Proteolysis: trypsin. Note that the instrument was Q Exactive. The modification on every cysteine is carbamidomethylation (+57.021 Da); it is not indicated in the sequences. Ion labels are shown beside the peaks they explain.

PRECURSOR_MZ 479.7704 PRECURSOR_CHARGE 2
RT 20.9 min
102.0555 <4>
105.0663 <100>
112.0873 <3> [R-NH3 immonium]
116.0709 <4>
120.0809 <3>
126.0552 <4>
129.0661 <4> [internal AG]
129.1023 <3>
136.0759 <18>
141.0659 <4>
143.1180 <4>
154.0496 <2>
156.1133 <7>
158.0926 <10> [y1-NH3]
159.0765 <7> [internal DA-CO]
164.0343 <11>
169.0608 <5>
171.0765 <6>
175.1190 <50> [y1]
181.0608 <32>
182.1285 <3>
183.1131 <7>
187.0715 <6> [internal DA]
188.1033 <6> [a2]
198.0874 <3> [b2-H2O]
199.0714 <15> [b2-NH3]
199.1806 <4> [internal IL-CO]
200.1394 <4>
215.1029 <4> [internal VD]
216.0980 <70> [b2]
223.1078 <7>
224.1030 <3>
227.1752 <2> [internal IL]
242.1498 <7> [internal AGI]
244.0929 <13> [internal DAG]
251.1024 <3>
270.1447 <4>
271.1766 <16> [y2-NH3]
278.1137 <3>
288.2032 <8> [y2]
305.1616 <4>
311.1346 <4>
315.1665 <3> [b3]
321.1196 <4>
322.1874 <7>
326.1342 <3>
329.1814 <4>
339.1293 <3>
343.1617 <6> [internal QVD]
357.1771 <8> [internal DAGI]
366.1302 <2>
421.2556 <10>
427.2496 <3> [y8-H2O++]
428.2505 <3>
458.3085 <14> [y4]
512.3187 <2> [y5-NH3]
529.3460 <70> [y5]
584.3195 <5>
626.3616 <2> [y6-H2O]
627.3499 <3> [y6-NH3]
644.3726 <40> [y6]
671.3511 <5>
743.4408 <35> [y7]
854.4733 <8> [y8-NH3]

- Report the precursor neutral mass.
  Subtract 1.00728 from the m/z and multiply the result by 2: 957.526 Da.

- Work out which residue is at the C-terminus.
  That is arginine (R).

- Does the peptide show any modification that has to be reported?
  Negative.

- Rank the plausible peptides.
  SQVDAGILR
Reliability: 99%

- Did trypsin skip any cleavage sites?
  It has none.

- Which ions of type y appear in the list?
  y1, y2, y4, y5, y6 and y7.